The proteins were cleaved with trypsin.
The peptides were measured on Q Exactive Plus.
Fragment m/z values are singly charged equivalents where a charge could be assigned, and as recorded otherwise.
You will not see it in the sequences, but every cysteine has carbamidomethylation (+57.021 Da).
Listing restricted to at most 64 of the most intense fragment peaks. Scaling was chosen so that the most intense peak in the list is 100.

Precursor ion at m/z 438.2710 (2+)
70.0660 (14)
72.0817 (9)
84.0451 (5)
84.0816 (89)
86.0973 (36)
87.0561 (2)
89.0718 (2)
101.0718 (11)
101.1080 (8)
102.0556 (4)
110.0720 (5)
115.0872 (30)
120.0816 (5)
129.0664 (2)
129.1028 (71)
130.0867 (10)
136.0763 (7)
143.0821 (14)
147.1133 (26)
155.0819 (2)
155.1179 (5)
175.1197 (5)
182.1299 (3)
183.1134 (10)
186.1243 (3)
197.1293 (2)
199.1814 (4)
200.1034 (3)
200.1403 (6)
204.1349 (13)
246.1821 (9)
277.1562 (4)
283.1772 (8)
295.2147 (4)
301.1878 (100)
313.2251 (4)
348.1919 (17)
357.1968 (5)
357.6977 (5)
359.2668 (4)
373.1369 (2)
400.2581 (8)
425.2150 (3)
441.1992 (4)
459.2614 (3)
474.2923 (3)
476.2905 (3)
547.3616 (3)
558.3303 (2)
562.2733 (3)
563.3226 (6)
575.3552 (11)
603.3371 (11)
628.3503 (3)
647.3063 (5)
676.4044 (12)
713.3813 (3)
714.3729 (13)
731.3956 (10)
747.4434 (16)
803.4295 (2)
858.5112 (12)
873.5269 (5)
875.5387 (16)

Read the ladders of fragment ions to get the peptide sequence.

Charge 2+ and m/z 438.2710 put the neutral mass of the precursor at 874.527 Da.

The y ions, taken from the C-terminus, build up from water plus a proton (19.018):
y1 147.1133: +128.0955 = K
y2 204.1349: +57.0216 = G
y3 301.1878: +97.0529 = P
y4 400.2581: +99.0703 = V
y5 563.3226: +163.0645 = Y
y6 676.4044: +113.0818 = L/I
y7 747.4434: +71.0390 = A
Interval from the last y ion to the full peptide (MH+): 128.09 = K

b ladder, read from the N-terminal end, beginning with a proton (1.007):
b2 200.1403: +199.1330 = a gap that may be A + K (this step gives no order)
b3 313.2251: +113.0848 = L/I
b4 476.2905: +163.0654 = Y
b5 575.3552: +99.0647 = V
The whole peptide (MH+ - H2O) lies 282.17 above the last b ion, matching an open gap

Record: peptide KAIYVPGK, matched; mass 874.528 Da, calculated. These steps cannot tell L from I.

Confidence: confident, 99%
What each peak is: {"147.1133": "y1", "204.1349": "y2", "301.1878": "y3", "400.2581": "y4", "563.3226": "y5", "676.4044": "y6", "747.4434": "y7", "200.1403": "b2", "313.2251": "b3", "476.2905": "b4", "575.3552": "b5", "129.1028": "y1-H2O", "130.0867": "y1-NH3", "186.1243": "y2-H2O", "283.1772": "y3-H2O", "182.1299": "b2-H2O", "183.1134": "b2-NH3", "295.2147": "b3-H2O", "459.2614": "b4-NH3", "558.3303": "b5-NH3", "101.1080": "a1", "547.3616": "a5", "875.5387": "precursor", "155.0819": "int. PG", "197.1293": "int. VP", "277.1562": "int. IY", "348.1919": "int. AIY", "70.0660": "Imm-P", "72.0817": "Imm-V", "84.0816": "Imm-K-NH3", "86.0973": "Imm-L/I", "136.0763": "Imm-Y"}